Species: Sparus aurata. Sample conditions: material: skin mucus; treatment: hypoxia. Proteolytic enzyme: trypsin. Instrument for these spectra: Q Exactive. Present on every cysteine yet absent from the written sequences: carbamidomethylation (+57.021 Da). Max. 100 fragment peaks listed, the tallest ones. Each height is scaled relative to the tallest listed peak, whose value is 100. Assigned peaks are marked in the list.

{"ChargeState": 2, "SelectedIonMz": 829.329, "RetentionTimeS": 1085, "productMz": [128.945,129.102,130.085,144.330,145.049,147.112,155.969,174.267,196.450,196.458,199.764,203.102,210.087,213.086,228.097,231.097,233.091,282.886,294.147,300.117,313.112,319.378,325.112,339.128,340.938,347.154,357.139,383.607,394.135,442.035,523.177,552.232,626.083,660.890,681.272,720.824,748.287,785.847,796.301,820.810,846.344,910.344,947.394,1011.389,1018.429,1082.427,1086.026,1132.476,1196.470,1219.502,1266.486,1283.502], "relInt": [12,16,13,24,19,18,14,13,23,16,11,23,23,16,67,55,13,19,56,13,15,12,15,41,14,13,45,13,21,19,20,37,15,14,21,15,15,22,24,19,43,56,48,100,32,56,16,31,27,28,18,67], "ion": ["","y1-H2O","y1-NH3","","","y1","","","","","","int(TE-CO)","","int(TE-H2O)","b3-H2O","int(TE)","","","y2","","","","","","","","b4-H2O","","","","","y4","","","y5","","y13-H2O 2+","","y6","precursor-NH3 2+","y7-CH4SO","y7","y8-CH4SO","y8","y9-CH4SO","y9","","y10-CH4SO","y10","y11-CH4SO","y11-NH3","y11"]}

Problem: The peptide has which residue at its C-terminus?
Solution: Residue: lysine (K).

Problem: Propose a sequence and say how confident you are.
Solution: GSTESNATNDEEEM(ox)K 99%

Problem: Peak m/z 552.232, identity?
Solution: The peak at m/z 552.232 is y4: the last 4 residues (EEMK), charge 1+.

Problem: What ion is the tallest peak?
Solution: The ion at m/z 1011.389 is y8, corresponding to the last 8 residues (TNDEEEMK), charge 1+.

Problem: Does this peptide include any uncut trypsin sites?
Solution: No site was missed.

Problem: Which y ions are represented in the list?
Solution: y1, y2, y4, y5, y6, y7, y8, y9, y10 and y11.